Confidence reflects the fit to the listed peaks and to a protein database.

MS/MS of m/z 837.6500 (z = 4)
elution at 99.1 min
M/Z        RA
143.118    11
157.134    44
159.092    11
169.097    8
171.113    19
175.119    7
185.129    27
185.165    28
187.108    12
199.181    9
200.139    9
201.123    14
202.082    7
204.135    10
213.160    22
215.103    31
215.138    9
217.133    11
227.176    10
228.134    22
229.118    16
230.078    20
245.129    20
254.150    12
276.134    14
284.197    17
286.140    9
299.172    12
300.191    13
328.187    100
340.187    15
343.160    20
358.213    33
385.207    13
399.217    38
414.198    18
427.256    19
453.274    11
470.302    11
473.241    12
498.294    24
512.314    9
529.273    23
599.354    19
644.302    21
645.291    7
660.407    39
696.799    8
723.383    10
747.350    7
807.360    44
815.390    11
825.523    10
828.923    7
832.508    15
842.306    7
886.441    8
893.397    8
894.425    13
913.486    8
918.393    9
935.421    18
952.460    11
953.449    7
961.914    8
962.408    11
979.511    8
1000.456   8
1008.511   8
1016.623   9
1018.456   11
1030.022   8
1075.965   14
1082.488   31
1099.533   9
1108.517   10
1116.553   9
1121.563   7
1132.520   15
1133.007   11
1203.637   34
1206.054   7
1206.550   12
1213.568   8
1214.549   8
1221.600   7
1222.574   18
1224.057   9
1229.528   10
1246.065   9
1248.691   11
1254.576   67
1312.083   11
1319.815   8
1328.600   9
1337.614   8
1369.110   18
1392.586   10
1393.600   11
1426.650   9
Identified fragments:
328.187  b3+
1254.576  y20++
807.360  y7+
358.213  PFI internal
1082.488  y9+
215.103  b2+
498.294  b5+
529.273  y5+
644.302  y6+
343.160  IND internal
427.256  b4+
935.421  y8+
1369.110  y22++
1222.574  y20-CH4SO++
414.198  AIND internal
284.197  IVA internal
1132.520  y18++
1075.965  y17++
300.191  a3+
473.241  DPFI internal
299.172  AIN internal
187.108  a2+
1206.550  y19++ iso1
1018.456  y16++
962.408  y15++ iso1
1312.083  y21++
1393.600  y11+ iso1
1392.586  y11+
723.383  PFIDLH internal
204.135  y2+
1229.528  y10+
918.393  y8-NH3+
1328.600  y11-CH4SO+
1246.065  y20-NH3++
696.799  y11++
961.914  y15++
1206.054  y19++
Putative IDs:
* VDIVAINDPFIDLHYMVYM(ox)FQYDSTHGK, very strong, 99%
Modifications: oxidation on M19
Theoretical neutral mass: 3346.5679 Da
Explained intensity: 47%
Bonds covered: 20 of 27
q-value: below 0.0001
Measured neutral mass: 3346.571 Da
Residues the ladder does not order: V1-D2, H14-V17, S24-H26, G27-K28

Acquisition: The sample material stems from Bos taurus. Recorded for this sample: material: hypothalamic arcuate nucleus. Peptides were produced with trypsin as the protease. Peptides were fragmented with HCD and the spectra were recorded on Q Exactive HF.